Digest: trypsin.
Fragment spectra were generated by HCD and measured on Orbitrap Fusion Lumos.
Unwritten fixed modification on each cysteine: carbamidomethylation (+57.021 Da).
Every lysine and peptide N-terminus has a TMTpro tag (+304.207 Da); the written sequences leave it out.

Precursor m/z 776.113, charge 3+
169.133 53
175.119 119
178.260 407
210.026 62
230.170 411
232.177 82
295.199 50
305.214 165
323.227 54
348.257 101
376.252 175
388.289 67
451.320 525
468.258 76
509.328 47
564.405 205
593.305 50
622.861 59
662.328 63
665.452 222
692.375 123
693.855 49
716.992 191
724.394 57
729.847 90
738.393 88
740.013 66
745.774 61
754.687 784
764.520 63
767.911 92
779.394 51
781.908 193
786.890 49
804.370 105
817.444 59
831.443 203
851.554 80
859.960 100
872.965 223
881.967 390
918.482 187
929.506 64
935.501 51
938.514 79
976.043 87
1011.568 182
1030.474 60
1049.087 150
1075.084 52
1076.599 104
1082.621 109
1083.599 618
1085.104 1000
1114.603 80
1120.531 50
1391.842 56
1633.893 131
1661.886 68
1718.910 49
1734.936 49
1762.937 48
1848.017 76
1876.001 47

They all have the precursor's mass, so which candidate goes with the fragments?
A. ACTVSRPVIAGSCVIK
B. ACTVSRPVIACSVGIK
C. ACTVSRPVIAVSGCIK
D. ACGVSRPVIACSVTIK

Answer: D

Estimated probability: 0.99
What each peak is: 451.320 -> y1, 881.967 -> b14²⁺, 872.965 -> b14-H2O²⁺, 665.452 -> y3, 564.405 -> y2, 831.443 -> b13²⁺, 781.908 -> b12²⁺, 918.482 -> b6-NH3, 376.252 -> b1, 305.214 -> tag ion, 1633.893 -> a13, 692.375 -> b4, 1082.621 -> y7, 348.257 -> a1, 738.393 -> b11²⁺, 976.043 -> y15²⁺, 851.554 -> y5, 1114.603 -> b8-NH3, 938.514 -> b15²⁺, 1848.017 -> a15, 468.258 -> b6²⁺, 1661.886 -> b13, 929.506 -> b15-H2O²⁺, 764.520 -> y4, 622.861 -> b9²⁺, 935.501 -> b6, 593.305 -> b3, 1734.936 -> a14, 1762.937 -> b14, 1876.001 -> b15